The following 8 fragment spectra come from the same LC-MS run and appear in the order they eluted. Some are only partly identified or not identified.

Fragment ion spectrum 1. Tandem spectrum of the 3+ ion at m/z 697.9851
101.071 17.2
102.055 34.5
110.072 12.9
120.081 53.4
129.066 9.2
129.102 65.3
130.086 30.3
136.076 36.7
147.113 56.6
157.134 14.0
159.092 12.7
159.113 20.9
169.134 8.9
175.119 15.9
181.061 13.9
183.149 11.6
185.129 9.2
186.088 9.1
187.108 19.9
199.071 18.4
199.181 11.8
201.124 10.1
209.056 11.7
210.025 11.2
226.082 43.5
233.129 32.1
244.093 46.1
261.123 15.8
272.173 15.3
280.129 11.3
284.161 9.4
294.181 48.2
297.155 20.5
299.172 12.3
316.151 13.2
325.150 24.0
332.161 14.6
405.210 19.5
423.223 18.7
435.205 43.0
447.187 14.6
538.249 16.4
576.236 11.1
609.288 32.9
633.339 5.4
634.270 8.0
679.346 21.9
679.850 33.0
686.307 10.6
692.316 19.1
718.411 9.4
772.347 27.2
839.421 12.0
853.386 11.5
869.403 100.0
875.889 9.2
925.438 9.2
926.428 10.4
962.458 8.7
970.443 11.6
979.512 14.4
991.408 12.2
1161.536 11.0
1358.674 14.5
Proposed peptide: ENVDNLQSSLTPYADEFK with a sodium ion in place of a proton (+21.982 Da) (unlocalised)
Confidence: good, 90%
Fragment matches: 869.403 = y_7 | 129.102 = y_1-H2O | 147.113 = y_1 | 120.081 = imm F | 294.181 = y_2 | 244.093 = b_2 | 226.082 = b_2-H2O | 435.205 = y_7(2+) | 136.076 = imm Y | 102.055 = a_1 | 609.288 = y_5 | 233.129 = int PY-CO | 130.086 = y_1-NH3 | 772.347 = y_6 | 325.150 = b_3-H2O | 405.210 = y_3-H2O | 692.316 = parent-NH3(3+) | 423.223 = y_3 | 101.071 = imm Q | 538.249 = y_4 | 261.123 = int PY | 332.161 = int PYA | 447.187 = int PYAD | 991.408 = b_9-H2O | 970.443 = y_8 | 201.124 = int SL

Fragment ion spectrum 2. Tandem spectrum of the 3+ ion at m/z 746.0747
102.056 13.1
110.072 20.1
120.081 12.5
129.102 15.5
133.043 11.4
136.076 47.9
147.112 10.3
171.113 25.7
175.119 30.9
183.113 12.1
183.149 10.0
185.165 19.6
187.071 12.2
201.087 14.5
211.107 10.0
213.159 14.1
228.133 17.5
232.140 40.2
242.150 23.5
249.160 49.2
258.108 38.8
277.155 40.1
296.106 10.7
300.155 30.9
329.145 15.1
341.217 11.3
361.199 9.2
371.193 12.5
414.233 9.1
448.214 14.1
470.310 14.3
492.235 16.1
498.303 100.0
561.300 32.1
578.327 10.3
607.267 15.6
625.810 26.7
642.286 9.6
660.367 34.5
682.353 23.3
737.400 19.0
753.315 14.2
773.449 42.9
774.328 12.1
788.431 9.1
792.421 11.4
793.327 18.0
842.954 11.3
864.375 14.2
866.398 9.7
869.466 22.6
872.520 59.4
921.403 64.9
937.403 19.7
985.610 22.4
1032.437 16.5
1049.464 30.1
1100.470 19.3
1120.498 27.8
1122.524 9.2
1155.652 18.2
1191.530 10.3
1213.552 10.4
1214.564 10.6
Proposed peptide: DRLLPPSDNNQIVLVITDGR selected as M+1
Confidence: good, 90%
Order not fixed by the main ion series: D1-L4, P5-Q11, T17-D18
Fragment matches: 498.303 = b_4 | 872.520 = y_8 | 773.449 = y_7 | 232.140 = y_2 | 660.367 = y_6 | 561.300 = y_5 | 175.119 = y_1 | 625.810 = b_11(2+) | 682.353 = b_12(2+) | 869.466 = y_16(2+) | 985.610 = y_9 | 470.310 = a_4 | 448.214 = y_4 | 341.217 = int QIV | 578.327 = b_5-NH3 | 788.431 = b_14(2+)

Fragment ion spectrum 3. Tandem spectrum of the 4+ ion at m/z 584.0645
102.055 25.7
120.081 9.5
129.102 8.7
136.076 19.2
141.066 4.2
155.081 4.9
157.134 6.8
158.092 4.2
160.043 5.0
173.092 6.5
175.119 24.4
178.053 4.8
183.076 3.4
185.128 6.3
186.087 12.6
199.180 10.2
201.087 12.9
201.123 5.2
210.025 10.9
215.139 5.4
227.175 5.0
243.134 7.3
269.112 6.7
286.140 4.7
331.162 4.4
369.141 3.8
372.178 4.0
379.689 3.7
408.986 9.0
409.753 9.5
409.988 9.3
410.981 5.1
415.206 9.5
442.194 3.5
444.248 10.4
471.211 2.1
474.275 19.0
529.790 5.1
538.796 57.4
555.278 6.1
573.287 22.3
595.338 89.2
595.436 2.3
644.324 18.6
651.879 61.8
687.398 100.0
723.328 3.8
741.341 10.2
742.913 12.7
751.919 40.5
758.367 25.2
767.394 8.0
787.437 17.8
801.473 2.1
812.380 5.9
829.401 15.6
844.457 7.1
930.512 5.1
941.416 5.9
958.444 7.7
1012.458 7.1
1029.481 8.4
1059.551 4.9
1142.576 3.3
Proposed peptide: KSDLEANAEALIEEINFLRR selected as M+2
Confidence: firm, 99%
Order not fixed by the main ion series: K1-D3, I15-R19
Fragment matches: 687.398 = y_11(2+) | 595.338 = y_9(2+) | 651.879 = y_10(2+) | 538.796 = y_8(2+) | 751.919 = y_12(2+) | 102.055 = imm E | 758.367 = b_7 | 175.119 = y_1 | 573.287 = b_5 | 474.275 = y_7(2+) | 644.324 = b_6 | 787.437 = y_13(2+) | 829.401 = b_8 | 201.087 = int EA | 742.913 = y_12-H2O(2+) | 186.087 = int AN | 444.248 = b_4 | 199.180 = int LI-CO | 741.341 = b_7-NH3 | 409.753 = y_6(2+) | 120.081 = imm F | 415.206 = b_8(2+) | 1029.481 = b_10 | 958.444 = b_9 | 243.134 = int LE | 1012.458 = b_10-NH3 | 844.457 = y_14(2+) | 157.134 = int AL-CO | 173.092 = int EA-CO | 185.128 = int AL | 555.278 = b_5-H2O | 812.380 = b_8-NH3 | 941.416 = b_9-NH3 | 215.139 = int LE-CO | 529.790 = y_8-H2O(2+) | 930.512 = y_7-NH3 | 227.175 = int LI | 1059.551 = y_8-NH3 | 331.162 = b_3 | 158.092 = y_1-NH3 | 372.178 = int IEE | 379.689 = b_7(2+) | 183.076 = int EA-H2O | 1142.576 = b_11 | 801.473 = y_6-NH3 | 471.211 = b_9-NH3(2+)

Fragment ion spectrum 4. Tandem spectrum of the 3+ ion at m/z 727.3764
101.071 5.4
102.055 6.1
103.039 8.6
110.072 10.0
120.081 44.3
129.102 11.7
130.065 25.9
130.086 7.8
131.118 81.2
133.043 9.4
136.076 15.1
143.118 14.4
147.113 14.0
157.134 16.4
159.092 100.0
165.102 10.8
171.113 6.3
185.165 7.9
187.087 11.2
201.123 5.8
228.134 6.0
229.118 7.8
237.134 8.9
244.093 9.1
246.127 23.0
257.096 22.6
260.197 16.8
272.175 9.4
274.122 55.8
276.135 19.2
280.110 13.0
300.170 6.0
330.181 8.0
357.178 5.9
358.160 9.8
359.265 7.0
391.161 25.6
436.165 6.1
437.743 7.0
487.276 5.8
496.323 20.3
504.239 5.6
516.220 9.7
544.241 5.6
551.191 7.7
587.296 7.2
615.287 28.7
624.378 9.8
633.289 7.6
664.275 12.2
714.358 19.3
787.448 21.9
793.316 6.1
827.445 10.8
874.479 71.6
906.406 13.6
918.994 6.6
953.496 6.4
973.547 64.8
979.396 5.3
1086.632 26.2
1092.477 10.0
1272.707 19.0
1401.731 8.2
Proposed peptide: LC[Carbamidomethyl]FQDLEWLVSYQHVLK selected as M+2
Confidence: firm, 99%
Order not fixed by the main ion series: L1-C2, F3-D5, L6-E7
Fragment matches: 159.092 = imm W | 874.479 = y_7 | 973.547 = y_8 | 274.122 = b_2 | 120.081 = imm F | 1086.632 = y_9 | 391.161 = int FQD | 246.127 = a_2 | 787.448 = y_6 | 496.323 = y_4 | 276.135 = int FQ | 1272.707 = y_10 | 260.197 = y_2 | 136.076 = imm Y | 147.113 = y_1 | 906.406 = b_7 | 664.275 = b_5 | 129.102 = y_1-H2O | 110.072 = imm H | 1092.477 = b_8 | 624.378 = y_5 | 358.160 = int DLE | 516.220 = int SYQH | 133.043 = imm C(cam) | 272.175 = int WL-CO | 244.093 = int QD | 237.134 = int HV | 229.118 = int DL | 130.086 = y_1-NH3 | 551.191 = int C[Carbamidomethyl]FQD | 359.265 = y_3 | 437.743 = y_7(2+) | 436.165 = int C[Carbamidomethyl]FQ | 102.055 = imm E | 300.170 = int WL | 357.178 = int QDL | 487.276 = y_8(2+) | 201.123 = int DL-CO | 544.241 = int DLEW | 101.071 = imm Q

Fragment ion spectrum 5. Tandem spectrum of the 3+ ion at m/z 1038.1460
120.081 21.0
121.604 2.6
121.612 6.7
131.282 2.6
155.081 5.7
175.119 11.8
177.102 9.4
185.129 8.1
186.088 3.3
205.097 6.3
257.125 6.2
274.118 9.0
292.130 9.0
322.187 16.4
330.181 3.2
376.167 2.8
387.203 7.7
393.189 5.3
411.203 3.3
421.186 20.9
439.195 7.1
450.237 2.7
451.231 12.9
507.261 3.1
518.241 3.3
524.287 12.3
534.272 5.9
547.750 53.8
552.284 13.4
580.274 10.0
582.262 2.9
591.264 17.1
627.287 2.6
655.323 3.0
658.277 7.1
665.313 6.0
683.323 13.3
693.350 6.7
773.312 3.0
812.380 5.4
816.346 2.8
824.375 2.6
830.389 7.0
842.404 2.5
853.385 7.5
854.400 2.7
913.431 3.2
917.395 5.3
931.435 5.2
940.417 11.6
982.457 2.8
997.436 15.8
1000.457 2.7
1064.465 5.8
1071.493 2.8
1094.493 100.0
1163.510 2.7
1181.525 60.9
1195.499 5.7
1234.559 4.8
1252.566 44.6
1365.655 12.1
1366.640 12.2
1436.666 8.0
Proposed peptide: GFSFIMFTSAGSEGAGQALASPGSC[Carbamidomethyl]LEEFR selected as M+1
Confidence: firm, 99%
Order not fixed by the main ion series: G1-F2, S9-Q17
Fragment matches: 1094.493 = y_9 | 1181.525 = y_10 | 547.750 = y_9(2+) | 1252.566 = y_11 | 120.081 = imm F | 421.186 = b_4-H2O | 591.264 = y_10(2+) | 322.187 = y_2 | 997.436 = y_8 | 552.284 = b_5 | 683.323 = b_6 | 451.231 = y_3 | 524.287 = a_5 | 1365.655 = y_12 | 175.119 = y_1 | 940.417 = y_7 | 580.274 = y_4 | 177.102 = a_2 | 292.130 = b_3 | 274.118 = b_3-H2O | 185.129 = int AL | 1436.666 = y_13 | 853.385 = y_6 | 439.195 = b_4 | 830.389 = b_7 | 693.350 = y_5 | 205.097 = b_2 | 257.125 = int AGQ | 665.313 = b_6-H2O | 534.272 = b_5-H2O | 155.081 = int PG | 812.380 = b_7-H2O | 931.435 = b_8 | 1234.559 = y_11-H2O | 186.088 = int GQ | 411.203 = a_4 | 913.431 = b_8-H2O | 655.323 = a_6 | 582.262 = y_10-H2O(2+) | 1071.493 = b_10-H2O | 1000.457 = b_9-H2O | 1163.510 = y_10-H2O

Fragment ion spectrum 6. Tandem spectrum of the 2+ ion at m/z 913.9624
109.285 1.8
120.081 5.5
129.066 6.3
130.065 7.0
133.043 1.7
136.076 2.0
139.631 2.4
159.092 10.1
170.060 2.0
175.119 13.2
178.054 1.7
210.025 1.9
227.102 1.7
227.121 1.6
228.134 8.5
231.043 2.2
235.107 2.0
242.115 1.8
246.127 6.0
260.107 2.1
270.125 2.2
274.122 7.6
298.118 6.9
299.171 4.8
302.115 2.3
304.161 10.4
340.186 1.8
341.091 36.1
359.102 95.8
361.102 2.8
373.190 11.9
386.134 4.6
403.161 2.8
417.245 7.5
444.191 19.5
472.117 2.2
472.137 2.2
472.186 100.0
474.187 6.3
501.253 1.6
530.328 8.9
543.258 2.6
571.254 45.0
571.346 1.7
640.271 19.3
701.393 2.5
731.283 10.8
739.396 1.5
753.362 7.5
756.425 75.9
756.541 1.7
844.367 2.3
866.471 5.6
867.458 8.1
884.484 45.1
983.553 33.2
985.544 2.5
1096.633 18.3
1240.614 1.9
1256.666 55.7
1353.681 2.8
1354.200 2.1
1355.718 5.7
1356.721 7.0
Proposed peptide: C[Pyro-carbamidomethyl]SQLVC[Carbamidomethyl]LVQPELIER
Confidence: fair, 75%
Fragment matches: 472.186 = b_4 | 359.102 = b_3 | 756.425 = y_6 | 1256.666 = y_10 | 884.484 = y_7 | 571.254 = b_5 | 341.091 = b_3-H2O | 983.553 = y_8 | 444.191 = a_4 | 1096.633 = y_9 | 175.119 = y_1 | 373.190 = int LVC[Carbamidomethyl] | 731.283 = b_6 | 304.161 = y_2 | 530.328 = y_4 | 228.134 = int VQ | 867.458 = y_7-NH3 | 274.122 = int C[Carbamidomethyl]L | 417.245 = y_3 | 246.127 = int C[Carbamidomethyl]L-CO | 866.471 = y_7-H2O | 543.258 = a_5 | 844.367 = b_7 | 231.043 = b_2 | 260.107 = int VC[Carbamidomethyl] | 340.186 = int PEL | 133.043 = imm C(cam) | 227.102 = int PE | 739.396 = y_6-NH3

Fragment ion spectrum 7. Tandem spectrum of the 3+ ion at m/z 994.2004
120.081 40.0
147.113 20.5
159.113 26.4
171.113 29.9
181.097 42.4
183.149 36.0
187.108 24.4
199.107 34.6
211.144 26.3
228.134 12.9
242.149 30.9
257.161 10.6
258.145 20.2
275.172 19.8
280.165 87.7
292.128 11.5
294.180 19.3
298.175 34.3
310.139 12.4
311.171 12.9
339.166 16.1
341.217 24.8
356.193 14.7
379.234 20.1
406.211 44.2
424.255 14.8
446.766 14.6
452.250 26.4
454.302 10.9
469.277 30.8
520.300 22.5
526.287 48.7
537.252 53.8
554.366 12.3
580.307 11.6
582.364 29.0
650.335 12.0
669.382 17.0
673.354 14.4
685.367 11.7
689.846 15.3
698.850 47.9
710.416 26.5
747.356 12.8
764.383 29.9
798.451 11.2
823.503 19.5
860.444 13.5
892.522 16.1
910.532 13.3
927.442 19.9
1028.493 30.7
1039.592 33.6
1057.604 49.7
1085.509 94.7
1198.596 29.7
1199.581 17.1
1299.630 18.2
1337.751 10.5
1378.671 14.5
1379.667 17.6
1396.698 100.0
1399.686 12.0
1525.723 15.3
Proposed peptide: LQGGLIQLSFPLSVEPTLGTYNIMMQK selected as M+2
Confidence: firm, 99%
Order not fixed by the main ion series: L1-Q2, P11-E15
Fragment matches: 1396.698 = y_12 | 1085.509 = y_9 | 280.165 = int PLS-H2O | 537.252 = y_4 | 1057.604 = b_10 | 526.287 = int PLSVE | 698.850 = y_12(2+) | 406.211 = y_3 | 181.097 = int PT-H2O | 120.081 = imm F | 183.149 = int PL-CO | 199.107 = int PT | 298.175 = int PLS | 1039.592 = b_10-H2O | 242.149 = b_2 | 469.277 = b_5 | 1028.493 = y_8 | 171.113 = int GL | 764.383 = y_6 | 1198.596 = y_10 | 582.364 = b_6 | 710.416 = b_7 | 159.113 = int SV-CO | 452.250 = b_5-NH3 | 211.144 = int PL | 341.217 = int GGLI | 187.108 = int SV | 147.113 = y_1 | 258.145 = y_2-NH3 | 927.442 = y_7 | 275.172 = y_2 | 823.503 = b_8 | 1299.630 = y_11 | 1379.667 = y_12-NH3 | 339.166 = b_4-NH3 | 892.522 = b_9-H2O | 689.846 = y_12-H2O(2+) | 356.193 = b_4 | 910.532 = b_9 | 228.134 = int NI | 747.356 = y_6-NH3 | 554.366 = a_6 | 650.335 = y_5 | 257.161 = y_2-H2O | 1337.751 = b_13-NH3

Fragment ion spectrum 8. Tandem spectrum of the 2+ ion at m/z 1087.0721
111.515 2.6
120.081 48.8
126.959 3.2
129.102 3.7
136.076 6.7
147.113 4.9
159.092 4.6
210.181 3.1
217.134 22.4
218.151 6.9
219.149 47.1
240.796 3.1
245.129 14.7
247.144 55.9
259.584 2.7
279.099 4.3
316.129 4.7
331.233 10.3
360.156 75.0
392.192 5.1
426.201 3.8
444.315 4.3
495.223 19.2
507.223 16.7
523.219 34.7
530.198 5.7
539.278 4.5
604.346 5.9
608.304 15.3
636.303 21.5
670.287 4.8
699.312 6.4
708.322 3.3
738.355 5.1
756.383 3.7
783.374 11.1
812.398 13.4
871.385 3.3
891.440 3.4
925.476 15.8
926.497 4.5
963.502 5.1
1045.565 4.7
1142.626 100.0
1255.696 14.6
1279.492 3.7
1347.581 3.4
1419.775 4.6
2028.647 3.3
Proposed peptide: FVFPFDYLPAEQLC[Carbamidomethyl]IIAK selected as M+2
Confidence: firm, 99%
Order not fixed by the main ion series: F1-V2, F3-Y7, A10-L13
Fragment matches: 1142.626 = y_10 | 360.156 = int PFD | 247.144 = b_2 | 120.081 = imm F | 219.149 = a_2 | 523.219 = int PFDY | 217.134 = int FP-CO | 636.303 = int PFDYL | 507.223 = int FPFD | 245.129 = int FP | 1255.696 = y_11 | 331.233 = y_3 | 218.151 = y_2 | 136.076 = imm Y | 699.312 = int PAEQLC[Carbamidomethyl] | 604.346 = y_5 | 147.113 = y_1 | 1045.565 = y_9 | 539.278 = int PAEQL | 444.315 = y_4 | 279.099 = int DY | 129.102 = y_1-H2O

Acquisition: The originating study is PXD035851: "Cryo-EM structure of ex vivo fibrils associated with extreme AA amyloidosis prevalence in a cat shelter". The sample was prepared from Felis catus. AA amyloid fibrils were extracted post-mortem from the kidney of a domestic short hair cat that died of renal failure in a shelter with high AA amyloidosis prevalence. The fibril extract was analysed by cryo-EM for structure and by LC-MS/MS to identify the fibril protein (serum amyloid A). There is a single proteomics run and no comparison groups. Sample details: strain: domestic short hair; material: kidney; health: AA amyloidosis with renal failure; setting: animal shelter. The digesting enzyme was trypsin. Recorded with HCD fragmentation (instrument: Q Exactive).